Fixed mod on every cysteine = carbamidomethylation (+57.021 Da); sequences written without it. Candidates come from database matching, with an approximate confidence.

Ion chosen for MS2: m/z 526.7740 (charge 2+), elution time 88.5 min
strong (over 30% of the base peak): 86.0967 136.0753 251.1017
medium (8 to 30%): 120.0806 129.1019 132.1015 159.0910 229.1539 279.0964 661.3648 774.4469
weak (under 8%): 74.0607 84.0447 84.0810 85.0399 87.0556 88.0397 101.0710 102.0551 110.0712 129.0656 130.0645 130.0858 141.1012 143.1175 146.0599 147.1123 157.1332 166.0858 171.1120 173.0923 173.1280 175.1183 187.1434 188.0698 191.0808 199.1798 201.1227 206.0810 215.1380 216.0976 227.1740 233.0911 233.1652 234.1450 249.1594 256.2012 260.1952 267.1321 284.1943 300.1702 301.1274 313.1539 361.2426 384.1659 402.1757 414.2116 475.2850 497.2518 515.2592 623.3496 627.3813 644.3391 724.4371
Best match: DYIWNTLK, confident
Molecular formula: C50H73N11O14
Monoisotopic mass: 1051.5338 Da
Error: -0.4 ppm
Matched intensity: 67%
Protein match: Citrate synthase, mitochondrial (cs, Q7ZVY5)
Position in protein: 332-339
Measured neutral mass: 1051.533 Da
Peak labels: 86.0967 immonium L/I | 251.1017 a2 | 136.0753 immonium Y | 661.3648 y5 | 279.0964 b2 | 129.1019 y1-18 | 159.0910 immonium W | 774.4469 y6 | 475.2850 y4 | 147.1123 y1 | 187.1434 internal TL-28 | 84.0810 immonium K-17 | 361.2426 y3 | 260.1952 y2 | 74.0607 immonium T | 301.1274 internal WN | 215.1380 internal TL | 130.0858 y1-17 | 384.1659 internal WNT-18 | 300.1702 internal IW | 402.1757 internal WNT | 88.0397 a1 | 87.0556 immonium N | 216.0976 internal NT | 414.2116 internal IWN | 515.2592 internal IWNT | 644.3391 y5-17

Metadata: Species: Danio rerio. Recorded for this sample: material: whole larvae; time: 6 days post fertilization. Protease for the digest: trypsin. MS/MS acquired on Q Exactive.